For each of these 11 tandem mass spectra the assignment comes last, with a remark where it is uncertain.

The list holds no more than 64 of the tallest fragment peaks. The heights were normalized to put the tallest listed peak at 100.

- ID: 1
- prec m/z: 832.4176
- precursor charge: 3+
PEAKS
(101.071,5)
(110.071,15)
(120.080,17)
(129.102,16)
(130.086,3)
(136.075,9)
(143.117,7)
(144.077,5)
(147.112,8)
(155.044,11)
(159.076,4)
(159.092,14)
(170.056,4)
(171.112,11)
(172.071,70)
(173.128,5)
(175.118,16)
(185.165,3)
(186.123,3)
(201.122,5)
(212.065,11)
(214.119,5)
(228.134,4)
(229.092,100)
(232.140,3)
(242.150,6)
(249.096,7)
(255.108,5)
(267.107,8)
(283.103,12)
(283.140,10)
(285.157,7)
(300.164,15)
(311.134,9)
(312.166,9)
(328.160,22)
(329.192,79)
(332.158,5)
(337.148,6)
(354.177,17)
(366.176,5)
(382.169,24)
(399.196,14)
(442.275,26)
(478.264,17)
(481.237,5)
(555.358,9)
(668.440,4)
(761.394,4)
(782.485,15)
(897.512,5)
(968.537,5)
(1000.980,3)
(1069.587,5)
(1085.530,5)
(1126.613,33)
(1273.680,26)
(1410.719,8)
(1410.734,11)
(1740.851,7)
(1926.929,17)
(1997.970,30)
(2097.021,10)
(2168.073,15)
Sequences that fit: no peptide assigned

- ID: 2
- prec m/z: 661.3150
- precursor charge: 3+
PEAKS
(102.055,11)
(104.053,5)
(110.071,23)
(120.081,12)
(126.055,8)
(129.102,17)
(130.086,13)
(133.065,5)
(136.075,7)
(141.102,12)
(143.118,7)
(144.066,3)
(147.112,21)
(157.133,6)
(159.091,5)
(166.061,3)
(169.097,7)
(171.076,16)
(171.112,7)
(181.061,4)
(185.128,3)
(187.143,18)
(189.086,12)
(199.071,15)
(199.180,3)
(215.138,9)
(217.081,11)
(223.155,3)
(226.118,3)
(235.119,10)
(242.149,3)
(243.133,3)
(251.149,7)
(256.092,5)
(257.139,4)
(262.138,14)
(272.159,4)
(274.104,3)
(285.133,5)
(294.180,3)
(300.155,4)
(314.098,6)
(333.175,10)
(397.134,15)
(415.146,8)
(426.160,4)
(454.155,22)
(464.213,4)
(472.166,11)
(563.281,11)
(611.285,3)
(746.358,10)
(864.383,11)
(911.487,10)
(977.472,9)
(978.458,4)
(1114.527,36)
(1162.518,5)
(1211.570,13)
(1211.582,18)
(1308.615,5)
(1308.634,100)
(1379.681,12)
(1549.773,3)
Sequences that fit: {"Q[+0.9840]SDTGLAPPHLWDVMADK": "probable"}
Chemical formula: C87H132N22O29S
Order not shown by the fragments: Q1-S2, D3-T4, G5-L6, W12-D13
Explained peaks:
mz,ion
147.112,y1
262.138,y2
333.175,y3
464.213,y4
563.281,y5
864.383,y7
977.472,y8
1114.527,y9
1211.582,y10
1308.634,y11
1379.681,y12
1549.773,y14
217.081,b2
129.102,y1-H2O
130.086,y1-NH3
199.071,b2-H2O
314.098,b3-H2O
415.146,b4-H2O
472.166,b5-H2O
102.055,a1
189.086,a2
141.102,int AP-CO
143.118,int GL-CO
157.133,int LA-CO
169.097,int AP
171.112,int GL
185.128,int LA
223.155,int HL-CO
235.119,int PH
242.149,int GLA
251.149,int HL
256.092,int DTG-H2O
272.159,int TGL
274.104,int DTG
746.358,int PPHLWD
104.053,imm. M
110.071,imm. H
159.091,imm. W

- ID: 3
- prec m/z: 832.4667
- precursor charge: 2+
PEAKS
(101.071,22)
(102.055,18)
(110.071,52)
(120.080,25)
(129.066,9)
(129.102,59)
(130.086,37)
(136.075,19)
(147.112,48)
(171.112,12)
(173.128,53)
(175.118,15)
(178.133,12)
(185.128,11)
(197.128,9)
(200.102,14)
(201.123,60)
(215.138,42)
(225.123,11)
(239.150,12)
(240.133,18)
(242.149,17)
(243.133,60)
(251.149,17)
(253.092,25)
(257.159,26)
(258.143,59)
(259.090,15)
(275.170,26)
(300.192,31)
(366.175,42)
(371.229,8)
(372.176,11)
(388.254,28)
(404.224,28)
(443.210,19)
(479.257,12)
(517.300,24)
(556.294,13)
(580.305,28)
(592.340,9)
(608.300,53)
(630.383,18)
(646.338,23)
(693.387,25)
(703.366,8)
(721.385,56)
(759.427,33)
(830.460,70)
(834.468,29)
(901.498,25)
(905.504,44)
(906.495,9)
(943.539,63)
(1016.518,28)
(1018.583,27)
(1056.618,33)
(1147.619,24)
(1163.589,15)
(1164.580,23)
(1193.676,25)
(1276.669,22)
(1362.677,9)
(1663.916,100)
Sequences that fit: {"VE[+14.0157]LDHLLAIEELQK": "probable"}
Chemical formula: C75H126N18O24
Order not shown by the fragments: V1-E2, L3-D4
Explained peaks:
mz,ion
147.112,y1
275.170,y2
388.254,y3
517.300,y4
646.338,y5
759.427,y6
830.460,y7
943.539,y8
1056.618,y9
1193.676,y10
243.133,b2
608.300,b5
721.385,b6
834.468,b7
905.504,b8
1018.583,b9
1147.619,b10
1276.669,b11
129.102,y1-H2O
130.086,y1-NH3
257.159,y2-H2O
258.143,y2-NH3
371.229,y3-NH3
225.123,b2-H2O
703.366,b6-H2O
215.138,a2
580.305,a5
693.387,a6
1663.916,prec
185.128,int LA
242.149,int LQ
251.149,int HL
253.092,int DH
259.090,int EE
366.175,int LDH
372.176,int E[+14.0157]LD
443.210,int AIEE
479.257,int LDHL
101.071,imm. Q
102.055,imm. E
110.071,imm. H

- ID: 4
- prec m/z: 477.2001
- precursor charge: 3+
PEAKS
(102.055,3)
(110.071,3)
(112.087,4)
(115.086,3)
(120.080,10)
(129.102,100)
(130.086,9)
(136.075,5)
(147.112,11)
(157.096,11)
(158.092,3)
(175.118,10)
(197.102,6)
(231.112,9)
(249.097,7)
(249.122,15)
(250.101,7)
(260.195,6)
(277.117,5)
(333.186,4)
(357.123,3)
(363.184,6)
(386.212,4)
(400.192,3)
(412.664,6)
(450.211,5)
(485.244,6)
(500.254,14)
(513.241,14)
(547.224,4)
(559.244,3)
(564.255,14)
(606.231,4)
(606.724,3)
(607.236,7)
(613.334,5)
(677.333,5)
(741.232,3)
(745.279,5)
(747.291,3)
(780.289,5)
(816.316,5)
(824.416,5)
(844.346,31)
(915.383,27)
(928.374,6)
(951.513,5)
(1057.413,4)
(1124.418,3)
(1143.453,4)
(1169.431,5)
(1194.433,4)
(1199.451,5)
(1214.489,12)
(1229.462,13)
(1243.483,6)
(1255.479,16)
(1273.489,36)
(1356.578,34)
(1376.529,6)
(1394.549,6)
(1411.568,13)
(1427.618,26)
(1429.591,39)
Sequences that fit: no peptide assigned

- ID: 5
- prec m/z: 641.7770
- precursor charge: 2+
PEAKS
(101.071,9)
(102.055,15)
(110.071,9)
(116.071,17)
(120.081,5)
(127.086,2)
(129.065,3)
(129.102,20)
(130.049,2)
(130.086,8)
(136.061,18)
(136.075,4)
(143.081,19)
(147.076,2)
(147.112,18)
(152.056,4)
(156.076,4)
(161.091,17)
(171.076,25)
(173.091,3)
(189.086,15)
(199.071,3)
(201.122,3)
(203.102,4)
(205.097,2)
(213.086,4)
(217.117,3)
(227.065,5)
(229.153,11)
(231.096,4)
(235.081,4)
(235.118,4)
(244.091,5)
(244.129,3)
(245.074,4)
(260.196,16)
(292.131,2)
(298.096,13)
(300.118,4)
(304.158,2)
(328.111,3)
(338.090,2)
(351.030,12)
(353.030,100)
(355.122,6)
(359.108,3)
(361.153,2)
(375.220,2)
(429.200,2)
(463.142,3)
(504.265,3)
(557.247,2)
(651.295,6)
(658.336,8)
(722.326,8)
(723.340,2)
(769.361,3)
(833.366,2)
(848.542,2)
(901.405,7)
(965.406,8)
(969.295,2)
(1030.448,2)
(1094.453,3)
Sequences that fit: {"STEDQAM[+15.9949]EDIK": "confident"}
Chemical formula: C50H83N13O24S
Order not shown by the fragments: S1-T2, D4-Q5
Explained peaks:
mz,ion
147.112,y1
260.196,y2
375.220,y3
504.265,y4
651.295,y5
722.326,y6
965.406,y8
1094.453,y9
189.086,b2
129.102,y1-H2O
130.086,y1-NH3
658.336,y6-CH4SO
833.366,y7-NH3
171.076,b2-H2O
300.118,b3-H2O
161.091,a2
463.142,int AM[+15.9949]ED
101.071,imm. Q
102.055,imm. E

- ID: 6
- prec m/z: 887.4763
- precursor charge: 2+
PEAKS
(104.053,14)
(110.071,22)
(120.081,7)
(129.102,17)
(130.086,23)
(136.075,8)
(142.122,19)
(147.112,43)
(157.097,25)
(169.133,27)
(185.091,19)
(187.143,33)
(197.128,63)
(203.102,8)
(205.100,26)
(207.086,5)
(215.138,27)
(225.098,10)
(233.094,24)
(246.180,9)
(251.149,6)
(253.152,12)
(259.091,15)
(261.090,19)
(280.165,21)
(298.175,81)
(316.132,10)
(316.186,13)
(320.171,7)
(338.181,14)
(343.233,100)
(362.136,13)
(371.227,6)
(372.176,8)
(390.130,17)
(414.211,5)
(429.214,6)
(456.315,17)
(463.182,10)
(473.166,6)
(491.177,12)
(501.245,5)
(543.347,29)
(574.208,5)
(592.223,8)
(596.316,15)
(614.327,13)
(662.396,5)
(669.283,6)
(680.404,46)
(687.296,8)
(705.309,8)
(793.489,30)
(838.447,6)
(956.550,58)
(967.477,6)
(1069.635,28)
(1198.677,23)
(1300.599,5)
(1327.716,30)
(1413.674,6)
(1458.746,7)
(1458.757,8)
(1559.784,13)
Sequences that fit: unknown

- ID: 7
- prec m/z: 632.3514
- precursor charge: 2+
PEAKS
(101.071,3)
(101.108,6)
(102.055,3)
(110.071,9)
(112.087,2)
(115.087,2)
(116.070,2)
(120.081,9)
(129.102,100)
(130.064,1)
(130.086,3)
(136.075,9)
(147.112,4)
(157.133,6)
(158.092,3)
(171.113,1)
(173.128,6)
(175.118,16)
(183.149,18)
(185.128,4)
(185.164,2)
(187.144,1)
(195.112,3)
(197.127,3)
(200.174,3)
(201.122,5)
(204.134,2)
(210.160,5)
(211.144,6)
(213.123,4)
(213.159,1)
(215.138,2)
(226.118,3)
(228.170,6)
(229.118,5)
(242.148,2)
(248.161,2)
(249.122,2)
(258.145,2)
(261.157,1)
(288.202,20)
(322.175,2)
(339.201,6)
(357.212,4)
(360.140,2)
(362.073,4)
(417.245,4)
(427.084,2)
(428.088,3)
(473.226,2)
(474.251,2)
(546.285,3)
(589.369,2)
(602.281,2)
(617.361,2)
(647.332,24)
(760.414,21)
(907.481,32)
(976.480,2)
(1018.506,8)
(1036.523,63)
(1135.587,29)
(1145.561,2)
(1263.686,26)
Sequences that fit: {"KVEFSIE[+14.0157]LER": "possible", "KVEFISE[+14.0157]LER": "unlikely"}
Explained peaks, assuming the first:
mz,ion
175.118,y1
417.245,y3
760.414,y6
907.481,y7
1036.523,y8
1135.587,y9
228.170,b2
357.212,b3
158.092,y1-NH3
1018.506,y8-H2O
210.160,b2-H2O
211.144,b2-NH3
339.201,b3-H2O
101.108,a1
200.174,a2
1263.686,prec
173.128,int SI-CO
201.122,int SI
229.118,int VE
102.055,imm. E
112.087,imm. R-NH3
120.081,imm. F

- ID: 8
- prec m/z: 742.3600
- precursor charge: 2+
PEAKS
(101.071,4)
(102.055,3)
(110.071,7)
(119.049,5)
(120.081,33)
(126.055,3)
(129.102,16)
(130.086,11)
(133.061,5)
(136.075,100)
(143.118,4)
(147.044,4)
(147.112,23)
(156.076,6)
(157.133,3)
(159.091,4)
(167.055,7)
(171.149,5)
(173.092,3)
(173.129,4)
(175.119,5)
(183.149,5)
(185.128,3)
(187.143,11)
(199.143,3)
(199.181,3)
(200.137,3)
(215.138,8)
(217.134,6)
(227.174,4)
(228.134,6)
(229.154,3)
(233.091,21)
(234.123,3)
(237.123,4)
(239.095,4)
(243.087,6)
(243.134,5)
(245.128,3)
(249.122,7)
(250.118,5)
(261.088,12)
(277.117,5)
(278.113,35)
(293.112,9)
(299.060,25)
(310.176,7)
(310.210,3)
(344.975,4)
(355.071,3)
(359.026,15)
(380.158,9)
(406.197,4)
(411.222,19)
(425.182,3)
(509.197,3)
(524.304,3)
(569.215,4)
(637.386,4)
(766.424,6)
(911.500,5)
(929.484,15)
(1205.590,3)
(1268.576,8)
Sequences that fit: {"YNFEYELITYK via the M+1 peak": "confident"}
Chemical formula: C72H99N13O21
Order not shown by the fragments: Y1-N2
Explained peaks:
mz,ion
147.112,y1
310.176,y2
411.222,y3
524.304,y4
637.386,y5
766.424,y6
929.484,y7
1205.590,y9
278.113,b2
425.182,b3
129.102,y1-H2O
130.086,y1-NH3
911.500,y7-H2O
261.088,b2-NH3
250.118,a2
187.143,int IT-CO
199.181,int LI-CO
215.138,int IT
227.174,int LI
243.134,int EL
249.122,int FE-CO
277.117,int FE
293.112,int EY
406.197,int YEL
102.055,imm. E
120.081,imm. F
136.075,imm. Y

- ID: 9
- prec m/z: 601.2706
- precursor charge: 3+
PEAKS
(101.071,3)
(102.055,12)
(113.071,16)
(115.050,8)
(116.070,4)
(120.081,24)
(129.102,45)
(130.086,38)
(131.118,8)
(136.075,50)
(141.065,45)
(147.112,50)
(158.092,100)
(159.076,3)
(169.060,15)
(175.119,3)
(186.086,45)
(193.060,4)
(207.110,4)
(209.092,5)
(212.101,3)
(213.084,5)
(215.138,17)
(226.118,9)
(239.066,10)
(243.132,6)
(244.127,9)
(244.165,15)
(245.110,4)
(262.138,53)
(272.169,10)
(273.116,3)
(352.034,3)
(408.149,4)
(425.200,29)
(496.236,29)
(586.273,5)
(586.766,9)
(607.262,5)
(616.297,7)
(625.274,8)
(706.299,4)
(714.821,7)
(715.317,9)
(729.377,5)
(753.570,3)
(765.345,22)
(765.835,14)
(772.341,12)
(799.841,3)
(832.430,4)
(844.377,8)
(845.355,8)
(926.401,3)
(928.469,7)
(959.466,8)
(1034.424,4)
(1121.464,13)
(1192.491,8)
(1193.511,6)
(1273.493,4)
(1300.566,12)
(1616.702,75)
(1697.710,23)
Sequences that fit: {"NASTQERND[+14.0157]FEAYDK": "possible", "NASTQER[+14.0157]NDFEAYDK": "unlikely", "NASTQE[+14.0157]RNDFEAYDK": "unlikely"}
Explained peaks, assuming the first:
mz,ion
147.112,y1
262.138,y2
425.200,y3
496.236,y4
625.274,y5
772.341,y6
586.273,y9^2
1300.566,y10
714.821,y11^2
765.345,y12^2
1616.702,y13
844.377,y14^2
186.086,b2
273.116,b3
129.102,y1-H2O
130.086,y1-NH3
244.127,y2-H2O
245.110,y2-NH3
607.262,y5-H2O
706.299,y11-NH3^2
799.841,y13-H2O^2
169.060,b2-NH3
158.092,a2
141.065,int AS-H2O
159.076,int AS
101.071,imm. Q
102.055,imm. E
120.081,imm. F
136.075,imm. Y
715.317,y11^2 isotope

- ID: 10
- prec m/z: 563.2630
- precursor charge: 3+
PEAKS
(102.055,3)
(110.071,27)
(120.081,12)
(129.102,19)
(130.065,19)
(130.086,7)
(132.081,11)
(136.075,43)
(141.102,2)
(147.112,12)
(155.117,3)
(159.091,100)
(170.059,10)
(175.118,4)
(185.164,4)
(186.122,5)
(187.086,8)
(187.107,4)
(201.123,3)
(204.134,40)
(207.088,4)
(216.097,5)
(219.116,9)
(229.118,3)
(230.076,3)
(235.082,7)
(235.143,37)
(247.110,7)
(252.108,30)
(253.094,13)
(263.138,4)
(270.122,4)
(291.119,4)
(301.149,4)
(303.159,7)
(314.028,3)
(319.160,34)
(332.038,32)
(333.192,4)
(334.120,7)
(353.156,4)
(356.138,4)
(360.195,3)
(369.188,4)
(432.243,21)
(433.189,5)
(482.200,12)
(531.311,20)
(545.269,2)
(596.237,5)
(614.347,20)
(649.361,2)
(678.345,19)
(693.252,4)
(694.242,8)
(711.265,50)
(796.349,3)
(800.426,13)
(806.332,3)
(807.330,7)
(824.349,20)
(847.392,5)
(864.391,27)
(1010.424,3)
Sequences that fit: {"HNTAD[+57.0215]DLWM[+15.9949]VIDGK": "likely"}
Explained peaks:
mz,ion
147.112,y1
204.134,y2
319.160,y3
432.243,y4
531.311,y5
678.345,y6
252.108,b2
353.156,b3
596.237,b5
711.265,b6
356.138,b6^2
824.349,b7
1010.424,b8
129.102,y1-H2O
130.086,y1-NH3
186.122,y2-H2O
187.107,y2-NH3
301.149,y3-H2O
614.347,y6-CH4SO
800.426,y7-CH4SO
847.392,y7-NH3
235.082,b2-NH3
693.252,b6-H2O
694.242,b6-NH3
806.332,b7-H2O
807.330,b7-NH3
796.349,a7
201.123,int DL-CO
216.097,int NT
219.116,int M[+15.9949]V-CO
229.118,int DL
247.110,int M[+15.9949]V
334.120,int WM[+15.9949]
360.195,int M[+15.9949]VI
433.189,int WM[+15.9949]V
110.071,imm. H
159.091,imm. W

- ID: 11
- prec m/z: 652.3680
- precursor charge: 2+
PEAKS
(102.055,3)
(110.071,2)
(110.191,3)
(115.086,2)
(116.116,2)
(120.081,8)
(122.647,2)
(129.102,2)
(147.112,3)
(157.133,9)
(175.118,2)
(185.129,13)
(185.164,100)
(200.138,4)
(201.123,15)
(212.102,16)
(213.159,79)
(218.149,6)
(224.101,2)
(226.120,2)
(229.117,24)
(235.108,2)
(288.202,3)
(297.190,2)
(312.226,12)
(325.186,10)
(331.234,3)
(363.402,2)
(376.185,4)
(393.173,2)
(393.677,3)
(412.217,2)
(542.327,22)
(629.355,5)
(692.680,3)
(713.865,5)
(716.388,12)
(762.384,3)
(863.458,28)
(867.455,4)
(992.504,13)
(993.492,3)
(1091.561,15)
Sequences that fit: {"VIVEFSSPNIAK": "confident"}
Chemical formula: C60H98N14O18
Order not shown by the fragments: V1-I2, P8-N9
Explained peaks:
mz,ion
147.112,y1
218.149,y2
331.234,y3
542.327,y5
629.355,y6
716.388,y7
863.458,y8
992.504,y9
1091.561,y10
213.159,b2
312.226,b3
129.102,y1-H2O
200.138,y2-H2O
201.123,y2-NH3
185.164,a2
157.133,int IA-CO
185.129,int IA
212.102,int PN
229.117,int VE
235.108,int FS
325.186,int PNI
376.185,int VEF
412.217,int SPNI
102.055,imm. E
120.081,imm. F

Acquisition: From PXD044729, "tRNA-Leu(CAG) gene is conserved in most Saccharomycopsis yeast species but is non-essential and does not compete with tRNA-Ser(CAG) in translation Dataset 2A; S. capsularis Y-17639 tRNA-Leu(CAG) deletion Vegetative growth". The biological source of the sample is Saccharomycopsis capsularis. Proteolytic enzyme: trypsin. The peptides were measured on Q Exactive. Where isotope peaks gave a fragment's charge, it was converted to its singly charged m/z.